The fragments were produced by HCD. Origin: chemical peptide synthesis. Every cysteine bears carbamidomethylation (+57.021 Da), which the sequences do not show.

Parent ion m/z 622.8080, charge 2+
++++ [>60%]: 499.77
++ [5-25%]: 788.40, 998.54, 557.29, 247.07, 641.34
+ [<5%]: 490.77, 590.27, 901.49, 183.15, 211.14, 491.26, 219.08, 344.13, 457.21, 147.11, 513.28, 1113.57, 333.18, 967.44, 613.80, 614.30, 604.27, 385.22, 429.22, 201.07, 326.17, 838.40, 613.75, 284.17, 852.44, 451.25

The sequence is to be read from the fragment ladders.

Precursor record: m/z 622.8080 | charge 2+ | neutral mass 1243.601 Da.

For the y series, read from the C-terminus and start from water plus a proton (19.018):
y1 147.11: +128.09 = K
y2 284.17: +137.06 = H
y3 385.22: +101.05 = T
y4 513.28: +128.06 = Q
y5 641.34: +128.06 = Q
y6 788.40: +147.06 = F
y7 901.49: +113.09 = L/I
y8 998.54: +97.05 = P
y9 1113.57: +115.03 = D
Difference between MH+ and the last y ion: 131.04 = M

The b-ion series, read from the N-terminus, with a start of 1.007 (one proton):
b2 247.07: +246.06 = tentatively D + M, order unknown
b3 344.13: +97.06 = P
b4 457.21: +113.08 = L/I
b5 604.27: +147.06 = F

The peptide that matches is MDPLFQQTHK, with a calculated mass of 1243.602 Da. These steps cannot tell L from I.

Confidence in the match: 99%
Peak identities: {"147.11": "y1 +K", "284.17": "y2 +H", "385.22": "y3 +T", "513.28": "y4 +Q", "641.34": "y5 +Q", "788.40": "y6 +F", "901.49": "y7 +L", "451.25": "y7++", "998.54": "y8 +P", "499.77": "y8++", "1113.57": "y9 +D", "557.29": "y9++", "247.07": "b2 +MD", "344.13": "b3 +P", "457.21": "b4 +L", "604.27": "b5 +F", "490.77": "y8-H2O++", "491.26": "y8-NH3++", "219.08": "a2", "429.22": "a4", "613.80": "parent-H2O++", "614.30": "parent-NH3++", "183.15": "internal-PL-CO", "211.14": "internal-PL", "326.17": "internal-DPL"}